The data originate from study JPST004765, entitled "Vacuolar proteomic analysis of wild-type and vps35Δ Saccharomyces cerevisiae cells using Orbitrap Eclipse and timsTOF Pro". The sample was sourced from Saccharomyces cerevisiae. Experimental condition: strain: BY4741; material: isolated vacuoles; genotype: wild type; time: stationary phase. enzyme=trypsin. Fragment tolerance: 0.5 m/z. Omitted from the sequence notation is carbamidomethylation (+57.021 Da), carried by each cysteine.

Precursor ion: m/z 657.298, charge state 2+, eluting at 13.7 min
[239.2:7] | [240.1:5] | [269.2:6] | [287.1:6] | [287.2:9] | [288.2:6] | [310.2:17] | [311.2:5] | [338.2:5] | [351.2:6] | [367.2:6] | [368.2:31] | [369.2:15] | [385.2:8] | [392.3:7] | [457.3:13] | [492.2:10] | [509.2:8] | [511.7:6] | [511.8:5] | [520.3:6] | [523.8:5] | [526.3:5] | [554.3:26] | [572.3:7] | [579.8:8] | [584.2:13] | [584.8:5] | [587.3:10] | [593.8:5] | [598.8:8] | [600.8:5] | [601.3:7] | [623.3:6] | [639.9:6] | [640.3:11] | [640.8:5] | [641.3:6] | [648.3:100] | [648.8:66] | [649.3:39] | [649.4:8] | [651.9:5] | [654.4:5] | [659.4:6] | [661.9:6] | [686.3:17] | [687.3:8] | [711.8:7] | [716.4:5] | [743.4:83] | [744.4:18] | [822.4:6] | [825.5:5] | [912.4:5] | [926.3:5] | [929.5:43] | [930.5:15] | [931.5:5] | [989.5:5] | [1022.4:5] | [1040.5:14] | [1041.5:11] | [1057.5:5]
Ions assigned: {"y2": 310.2, "y3": 457.3, "y4": 572.3, "y5": 686.3, "y6": 743.4, "y7": 929.5, "y8": 1057.5, "b3": 385.2, "y7-NH3": 912.4, "y8-NH3": 1040.5, "y9-H2O++": 584.2, "b2-H2O": 239.2, "b3-H2O": 367.2, "b3-NH3": 368.2, "b4-NH3 or y4-H2O": 554.3, "parent-H2O++": 648.3, "y5 isotope": 687.3, "y6 isotope": 744.4, "y7 isotope": 930.5, "y8-NH3 isotope": 1041.5}
Top hit: QQQWGNDFYK
Confidence in the match: 99%
Molecular formula: C60H80N16O18
Share of listed intensity explained: 54%
Bond coverage: 7 of 9
Protein match: Fatty acid synthase subunit alpha (FAS2, P19097)
Protein positions: 1505-1514
Neutral mass: 1312.581 Da